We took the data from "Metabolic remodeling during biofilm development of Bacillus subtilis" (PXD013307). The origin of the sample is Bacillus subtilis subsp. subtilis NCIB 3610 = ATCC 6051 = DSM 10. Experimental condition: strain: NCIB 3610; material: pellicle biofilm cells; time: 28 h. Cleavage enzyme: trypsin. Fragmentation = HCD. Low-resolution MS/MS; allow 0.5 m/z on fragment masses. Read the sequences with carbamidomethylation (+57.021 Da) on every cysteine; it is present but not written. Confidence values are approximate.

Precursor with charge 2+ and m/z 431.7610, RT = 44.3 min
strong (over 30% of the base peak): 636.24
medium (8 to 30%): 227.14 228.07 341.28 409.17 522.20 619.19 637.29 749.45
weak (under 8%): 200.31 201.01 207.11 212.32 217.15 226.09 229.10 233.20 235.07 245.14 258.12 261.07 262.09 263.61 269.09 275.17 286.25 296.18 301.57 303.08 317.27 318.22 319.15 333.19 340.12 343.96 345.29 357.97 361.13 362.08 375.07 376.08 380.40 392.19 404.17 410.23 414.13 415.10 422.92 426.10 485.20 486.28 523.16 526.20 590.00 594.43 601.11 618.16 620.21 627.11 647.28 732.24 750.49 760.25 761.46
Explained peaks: b2+ = 227.14, y2-NH3+ = 245.14, y2+ = 262.09, b3+ = 341.28, y3-NH3+ = 392.19, y3+ = 409.17, y3+ M+1 = 410.23, y4+ = 522.20, y4+ M+1 = 523.16, y5-NH3+ = 619.19, y5-NH3+ M+1 = 620.21, y5+ = 636.24, y5+ M+1 = 637.29, y6+ = 749.45, y6+ M+1 = 750.49
Candidate: LLNIFSR (moderate); else LLNLFSR (very low)
Measured neutral mass: 861.507 Da